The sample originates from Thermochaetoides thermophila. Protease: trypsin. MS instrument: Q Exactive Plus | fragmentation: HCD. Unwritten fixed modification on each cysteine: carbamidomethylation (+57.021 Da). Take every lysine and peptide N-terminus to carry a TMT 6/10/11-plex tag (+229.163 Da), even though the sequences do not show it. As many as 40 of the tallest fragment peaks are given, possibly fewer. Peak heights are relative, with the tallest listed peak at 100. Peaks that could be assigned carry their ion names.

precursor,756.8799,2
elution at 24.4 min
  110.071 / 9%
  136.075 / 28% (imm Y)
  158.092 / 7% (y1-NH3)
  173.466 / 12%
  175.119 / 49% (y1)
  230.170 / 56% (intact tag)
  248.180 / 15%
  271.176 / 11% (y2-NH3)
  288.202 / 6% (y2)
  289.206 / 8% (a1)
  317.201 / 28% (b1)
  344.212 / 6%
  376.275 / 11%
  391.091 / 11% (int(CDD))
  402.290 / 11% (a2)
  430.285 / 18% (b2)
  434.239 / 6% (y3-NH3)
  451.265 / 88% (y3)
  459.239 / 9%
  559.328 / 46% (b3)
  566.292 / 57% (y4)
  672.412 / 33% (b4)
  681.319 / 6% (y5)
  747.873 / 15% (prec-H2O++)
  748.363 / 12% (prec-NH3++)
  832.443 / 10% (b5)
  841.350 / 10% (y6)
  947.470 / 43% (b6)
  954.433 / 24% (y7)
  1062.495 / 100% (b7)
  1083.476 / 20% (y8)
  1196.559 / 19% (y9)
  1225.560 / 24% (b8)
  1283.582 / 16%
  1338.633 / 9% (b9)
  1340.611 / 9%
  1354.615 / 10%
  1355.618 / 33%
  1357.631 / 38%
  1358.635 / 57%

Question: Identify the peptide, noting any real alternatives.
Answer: SIELCDDYLR (confidence 99%)

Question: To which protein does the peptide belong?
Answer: ER membrane protein complex subunit 2 (CTHT_0066700, G0SGK9, Chaetomium thermophilum), residues 228 to 237.